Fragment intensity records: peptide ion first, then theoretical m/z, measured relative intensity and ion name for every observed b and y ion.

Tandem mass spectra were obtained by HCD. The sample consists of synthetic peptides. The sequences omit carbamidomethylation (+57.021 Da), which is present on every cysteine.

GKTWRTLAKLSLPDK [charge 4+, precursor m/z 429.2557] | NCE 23
147.113 [18%] <y(1)>
180.100 [3%] <y(3)(2+)>
186.124 [16%] <b(2)>
236.642 [1%] <y(4)(2+)>
262.140 [3%] <y(2)>
287.171 [1%] <b(3)>
315.180 [2%] <b(5)(2+)>
336.700 [7%] <y(6)(2+)>
348.210 [2%] <b(9)(3+)>
359.193 [29%] <y(3)>
385.905 [12%] <b(10)(3+)>
414.591 [2%] <y(11)(3+)>
414.915 [4%] <b(11)(3+)>
422.245 [2%] <b(7)(2+)>
436.266 [2%] <y(8)(2+)>
452.610 [8%] <b(12)(3+)>
457.764 [3%] <b(8)(2+)>
472.277 [7%] <y(4)>
476.617 [11%] <y(12)(3+)>
510.300 [100%] <y(13)(3+)>
521.811 [15%] <b(9)(2+)>
523.303 [26%] <b(14)(3+)>
552.998 [1%] <y(14)(3+)>
559.309 [16%] <y(5)>
578.353 [4%] <b(10)(2+)>
621.870 [2%] <b(11)(2+)>
672.393 [4%] <y(6)>
678.411 [3%] <b(12)(2+)>
914.521 [2%] <b(8)>

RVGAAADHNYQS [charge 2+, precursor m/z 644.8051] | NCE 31
234.108 [9%] <y(2)>
256.177 [1%] <b(2)>
384.235 [1%] <b(4)>
389.701 [27%] <b(8)(2+)>
397.172 [4%] <y(3)>
446.723 [100%] <b(9)(2+)>
455.272 [2%] <b(5)>
511.215 [2%] <y(4)>
526.310 [4%] <b(6)>
528.255 [70%] <b(10)(2+)>
592.284 [58%] <b(11)(2+)>
641.337 [23%] <b(7)>
648.274 [3%] <y(5)>
778.395 [17%] <b(8)>
892.438 [12%] <b(9)>
1055.502 [8%] <b(10)>

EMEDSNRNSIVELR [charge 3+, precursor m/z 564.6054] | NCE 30
175.119 [8%] <y(1)>
258.661 [3%] <y(4)(2+)>
261.090 [5%] <b(2)>
288.203 [33%] <y(2)>
417.246 [20%] <y(3)>
493.791 [5%] <y(8)(2+)>
516.314 [68%] <y(4)>
550.812 [11%] <y(9)(2+)>
594.328 [42%] <y(10)(2+)>
629.398 [14%] <y(5)>
651.842 [64%] <y(11)(2+)>
716.363 [100%] <y(12)(2+)>
781.883 [12%] <y(13)(2+)>
830.473 [5%] <y(7)>
1063.411 [1%] <b(9)>

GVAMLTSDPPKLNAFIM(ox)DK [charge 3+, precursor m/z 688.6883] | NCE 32
147.113 [8%] <y(1)>
157.097 [19%] <b(2)>
228.134 [35%] <b(3)>
262.140 [6%] <y(2)>
359.175 [5%] <b(4)>
409.175 [11%] <y(3)>
522.259 [4%] <y(4)>
596.823 [8%] <y(10)(2+)>
645.350 [100%] <y(11)(2+)>
660.339 [2%] <b(7)>
669.328 [5%] <y(5)>
740.365 [4%] <y(6)>
746.379 [6%] <y(13)(2+)>
775.365 [6%] <b(8)>
796.903 [22%] <y(14)(2+)>
853.445 [14%] <y(15)(2+)>
854.408 [7%] <y(7)>
918.965 [6%] <y(16)(2+)>
954.484 [10%] <y(17)(2+)>
967.492 [7%] <y(8)>
1095.587 [3%] <y(9)>
1192.639 [5%] <y(10)>
1289.692 [13%] <y(11)>

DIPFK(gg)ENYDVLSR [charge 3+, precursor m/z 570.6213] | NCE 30
175.119 [10%] <y(1)>
229.118 [14%] <b(2)>
237.655 [2%] <y(4)(2+)>
262.151 [14%] <y(2)>
375.235 [34%] <y(3)>
433.722 [8%] <y(7)(2+)>
474.303 [29%] <y(4)>
589.330 [33%] <y(5)>
619.312 [10%] <y(9)(2+)>
692.846 [14%] <y(10)(2+)>
741.373 [100%] <y(11)(2+)>
752.394 [9%] <y(6)>
866.437 [12%] <y(7)>
995.479 [18%] <y(8)>
1237.617 [9%] <y(9)>
1384.686 [2%] <y(10)>

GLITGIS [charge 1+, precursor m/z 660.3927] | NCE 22
106.050 [3%] <y(1)>
171.113 [4%] <b(2)>
219.134 [3%] <y(2)>
284.197 [6%] <b(3)>
377.203 [21%] <y(4)>
385.245 [16%] <b(4)>
442.266 [21%] <b(5)>
490.287 [4%] <y(5)>
555.350 [100%] <b(6)>

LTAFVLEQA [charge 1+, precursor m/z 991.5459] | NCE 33
215.139 [38%] <b(2)>
218.114 [48%] <y(2)>
286.176 [39%] <b(3)>
347.156 [15%] <y(3)>
433.245 [98%] <b(4)>
460.240 [12%] <y(4)>
532.313 [100%] <b(5)>
559.309 [6%] <y(5)>
645.397 [20%] <b(6)>
706.377 [2%] <y(6)>
774.440 [11%] <b(7)>
902.498 [4%] <b(8)>

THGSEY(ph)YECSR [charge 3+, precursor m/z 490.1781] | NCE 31
175.119 [24%] <y(1)>
211.594 [3%] <y(3)(2+)>
239.114 [25%] <b(2)>
262.151 [28%] <y(2)>
296.135 [11%] <b(3)>
357.647 [8%] <y(5)(2+)>
378.123 [5%] <b(6)(2+)>
383.167 [12%] <b(4)>
422.182 [100%] <y(3)>
512.210 [45%] <b(5)>
551.224 [93%] <y(4)>
714.288 [42%] <y(5)>
755.240 [83%] <b(6)>
918.303 [19%] <b(7)>
957.317 [2%] <y(6)>
1047.346 [2%] <b(8)>

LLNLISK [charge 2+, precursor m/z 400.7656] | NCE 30
147.113 [24%] <y(1)>
227.175 [30%] <b(2)>
234.145 [53%] <y(2)>
341.218 [58%] <b(3)>
347.229 [33%] <y(3)>
454.302 [5%] <b(4)>
460.313 [15%] <y(4)>
574.356 [100%] <y(5)>
687.440 [57%] <y(6)>